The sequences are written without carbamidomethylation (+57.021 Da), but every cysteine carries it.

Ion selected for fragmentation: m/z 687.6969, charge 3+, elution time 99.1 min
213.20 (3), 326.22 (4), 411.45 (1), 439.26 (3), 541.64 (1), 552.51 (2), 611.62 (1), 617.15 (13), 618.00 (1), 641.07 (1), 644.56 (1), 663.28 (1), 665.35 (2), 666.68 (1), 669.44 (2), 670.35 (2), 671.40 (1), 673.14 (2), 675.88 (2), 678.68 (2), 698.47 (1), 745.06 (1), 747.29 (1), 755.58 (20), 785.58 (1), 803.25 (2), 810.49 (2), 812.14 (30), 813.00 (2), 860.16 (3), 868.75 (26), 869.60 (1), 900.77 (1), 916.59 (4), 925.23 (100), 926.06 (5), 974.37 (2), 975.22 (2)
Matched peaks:
ion	m/z
y12 2+	755.58
y13 2+	812.14
y14 2+	868.75
y15 2+	925.23
y15 3+	617.15
y16 2+	974.37
b2	213.20
b3	326.22
b5	552.51
Candidate: IVLLLNDNNNKFWDNTK
Match confidence: almost certain, 99%
Calculated mass: 2060.0691 Da | Precursor mass error: -0.1 ppm | Intensity explained: 80% | Bond coverage: 5 of 16 | Measured neutral mass: 2060.069 Da | Residues the ladder does not order: N6-K17

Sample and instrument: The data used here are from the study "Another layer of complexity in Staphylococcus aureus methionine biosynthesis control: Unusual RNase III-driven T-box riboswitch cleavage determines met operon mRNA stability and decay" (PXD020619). The sample was taken from Staphylococcus aureus subsp. aureus str. Newman. Sample details: strain: Newman; material: cells; medium: chemically defined medium without methionine; treatment: methionine addition after methionine deprivation; dose: 10 mM methionine; time: 240 min after methionine addition; method: Orbitrap Elite, label-free. Cleavage enzyme: trypsin. Fragmentation method: CID. Fragment m/z values are accurate only to about 0.5.